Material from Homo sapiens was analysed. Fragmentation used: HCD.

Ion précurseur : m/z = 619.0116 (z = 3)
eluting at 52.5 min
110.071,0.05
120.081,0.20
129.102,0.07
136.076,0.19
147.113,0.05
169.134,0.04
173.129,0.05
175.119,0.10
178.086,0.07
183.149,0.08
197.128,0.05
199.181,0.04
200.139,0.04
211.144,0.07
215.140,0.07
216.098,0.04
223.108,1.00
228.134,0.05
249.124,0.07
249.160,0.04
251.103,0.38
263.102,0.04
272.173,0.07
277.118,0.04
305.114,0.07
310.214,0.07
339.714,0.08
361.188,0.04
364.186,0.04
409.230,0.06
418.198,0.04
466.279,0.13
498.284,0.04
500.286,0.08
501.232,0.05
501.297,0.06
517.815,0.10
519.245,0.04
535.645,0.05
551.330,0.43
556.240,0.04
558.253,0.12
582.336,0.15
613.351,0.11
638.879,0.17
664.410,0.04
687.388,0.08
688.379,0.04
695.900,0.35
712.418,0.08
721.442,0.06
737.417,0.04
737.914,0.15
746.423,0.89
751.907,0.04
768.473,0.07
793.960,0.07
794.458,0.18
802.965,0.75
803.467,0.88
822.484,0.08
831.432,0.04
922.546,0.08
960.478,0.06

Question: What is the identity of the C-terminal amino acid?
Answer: Arginine [R].

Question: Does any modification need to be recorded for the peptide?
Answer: None to report.

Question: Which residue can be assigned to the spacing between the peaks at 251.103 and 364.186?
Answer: The spacing of 113.083 matches leucine or isoleucine (L/I), whose residue mass is 113.084.

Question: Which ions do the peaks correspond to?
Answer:
  175.119 y1+
  272.173 y2+
  409.230 y3+
  339.714 y5++
  517.815 y8++
  582.336 y9++
  638.879 y10++
  695.900 y11++
  746.423 y12++
  802.965 y13++
  535.645 y13+++
  251.103 b2+
  364.186 b3+
  687.388 y11-NH3++
  737.417 y12-H2O++
  737.914 y12-NH3++
  793.960 y13-H2O++
  794.458 y13-NH3++
  223.108 a2+
  197.128 int LT-H2O
  200.139 int NL-CO
  215.140 int LT
  216.098 int TN
  228.134 int NL
  110.071 immonium H
  136.076 immonium Y
  803.467 y13++ iso1

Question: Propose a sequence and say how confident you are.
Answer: SYLTNLEVKELRHPR, near certain